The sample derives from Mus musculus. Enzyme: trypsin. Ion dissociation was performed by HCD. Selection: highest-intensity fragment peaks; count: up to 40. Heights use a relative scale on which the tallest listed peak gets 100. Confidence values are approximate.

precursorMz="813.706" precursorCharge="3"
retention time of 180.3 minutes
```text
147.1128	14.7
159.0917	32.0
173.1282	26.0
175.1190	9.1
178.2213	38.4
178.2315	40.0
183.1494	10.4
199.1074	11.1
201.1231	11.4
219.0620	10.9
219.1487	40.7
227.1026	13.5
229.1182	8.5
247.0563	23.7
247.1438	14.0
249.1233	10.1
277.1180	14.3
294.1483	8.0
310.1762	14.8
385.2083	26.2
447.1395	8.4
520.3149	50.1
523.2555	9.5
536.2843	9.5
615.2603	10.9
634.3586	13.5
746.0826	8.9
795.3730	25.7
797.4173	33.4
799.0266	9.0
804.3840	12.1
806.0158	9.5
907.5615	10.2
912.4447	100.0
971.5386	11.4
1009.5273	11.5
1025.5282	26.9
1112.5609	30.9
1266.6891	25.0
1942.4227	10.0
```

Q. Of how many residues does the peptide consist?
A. A total of 20 residues.

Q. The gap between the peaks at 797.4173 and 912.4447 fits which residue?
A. The two peaks differ by 115.0274; this matches aspartate (D), residue mass 115.0269.

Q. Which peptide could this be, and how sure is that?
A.
  FVFEWDASEDTSIDYNPLYK, probability 0.99

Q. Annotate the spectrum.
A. y1 (147.1128) | imm. W (159.0917) | SI-CO internal (173.1282) | SI internal (201.1231) | a2 (219.1487) | ID internal (229.1182) | b2 (247.1438) | FE-CO internal (249.1233) | FE internal (277.1180) | y2 (310.1762) | y4 (520.3149) | b4 (523.2555) | y5 (634.3586) | y6 (797.4173) | y7 (912.4447) | y8 (1025.5282) | y9 (1112.5609)